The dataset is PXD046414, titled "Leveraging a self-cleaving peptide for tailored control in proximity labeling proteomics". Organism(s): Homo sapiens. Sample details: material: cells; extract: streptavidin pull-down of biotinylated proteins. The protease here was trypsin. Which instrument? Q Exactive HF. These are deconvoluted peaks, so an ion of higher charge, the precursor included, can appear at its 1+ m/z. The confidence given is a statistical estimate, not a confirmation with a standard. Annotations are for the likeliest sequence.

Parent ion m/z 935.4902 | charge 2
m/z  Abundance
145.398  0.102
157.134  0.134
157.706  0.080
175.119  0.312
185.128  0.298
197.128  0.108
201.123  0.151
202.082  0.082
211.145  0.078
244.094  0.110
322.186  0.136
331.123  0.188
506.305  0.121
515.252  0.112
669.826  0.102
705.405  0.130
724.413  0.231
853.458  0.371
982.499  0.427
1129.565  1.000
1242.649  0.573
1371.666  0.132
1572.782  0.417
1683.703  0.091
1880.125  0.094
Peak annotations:
1129.565 → y9
1242.649 → y10
982.499 → y8
1572.782 → y13
853.458 → y7
175.119 → y1
185.128 → b2
724.413 → y6
331.123 → internal-SNE
201.123 → internal-IS
322.186 → y2
157.134 → a2
506.305 → y4
244.094 → internal-NE
202.082 → internal-SN
Peptide: IAISNELFEEAFAIFR
Confidence: 0.99
Modified residues: none
Molecular formula: C88H132N20O25
Calculated monoisotopic mass: 1868.9672 Da
Mass error: -0.7 ppm
Bond coverage: 10 of 15
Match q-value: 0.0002
From protein: Clathrin heavy chain 1 (CLTC, Q00610)
Location: 1058-1073
Precursor neutral mass: 1868.966 Da
Peptide ends: one end was not made by the enzyme
Order taken from the database: I1-A2, S4-E6, A11-F12, A13-I14